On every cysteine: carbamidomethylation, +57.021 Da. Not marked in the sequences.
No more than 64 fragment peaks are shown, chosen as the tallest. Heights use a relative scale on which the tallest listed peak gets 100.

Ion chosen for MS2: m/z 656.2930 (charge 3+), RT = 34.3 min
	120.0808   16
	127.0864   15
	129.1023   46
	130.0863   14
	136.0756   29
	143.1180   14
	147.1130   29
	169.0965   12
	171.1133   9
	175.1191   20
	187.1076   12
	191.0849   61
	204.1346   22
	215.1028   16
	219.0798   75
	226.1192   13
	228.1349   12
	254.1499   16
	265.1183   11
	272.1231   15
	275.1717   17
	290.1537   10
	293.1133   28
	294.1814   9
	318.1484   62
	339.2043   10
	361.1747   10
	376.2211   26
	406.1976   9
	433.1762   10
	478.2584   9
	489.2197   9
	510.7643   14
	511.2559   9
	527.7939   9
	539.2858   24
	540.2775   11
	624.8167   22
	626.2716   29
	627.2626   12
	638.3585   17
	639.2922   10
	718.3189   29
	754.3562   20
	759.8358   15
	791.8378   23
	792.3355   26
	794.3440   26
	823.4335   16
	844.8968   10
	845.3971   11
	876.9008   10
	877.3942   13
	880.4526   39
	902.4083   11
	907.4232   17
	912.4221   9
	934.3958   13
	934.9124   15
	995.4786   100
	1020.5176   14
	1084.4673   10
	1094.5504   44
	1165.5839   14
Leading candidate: VDGLM(ox)TEIDDRDDNNTK (probable, 90%)
Chemical formula: C77H127N23O35S | Calculated monoisotopic mass: 1965.8586 Da | Backbone bonds with an ion: 7 of 16 | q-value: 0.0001 | Protein: B30.2/SPRY domain-containing protein (si:ch211-14a17.10, A0A8P4GA14) | Protein's organism: Dicentrarchus labrax | Residues the ladder does not order: T6-D9, D10-T16
Labelled peaks: 147.11 y1; 489.22 y8^2; 718.32 y12^2; 791.84 y13^2; 876.90 y15^2; 934.40 y16^2; 215.10 b2; 272.12 b3; 129.10 y1-H2O; 130.09 y1-NH3; 759.84 y13-CH4SO^2; 902.41 y16-CH4SO^2; 794.34 b14-H2O^2; 187.11 a2; 792.34 y13^2 M+1

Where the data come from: Organism: Dicentrarchus labrax. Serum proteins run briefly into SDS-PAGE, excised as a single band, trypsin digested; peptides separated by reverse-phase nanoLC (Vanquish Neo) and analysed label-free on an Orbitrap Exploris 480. Recorded for this sample: material: blood serum. For digestion, trypsin was used. The spectra were recorded on Orbitrap Exploris 480.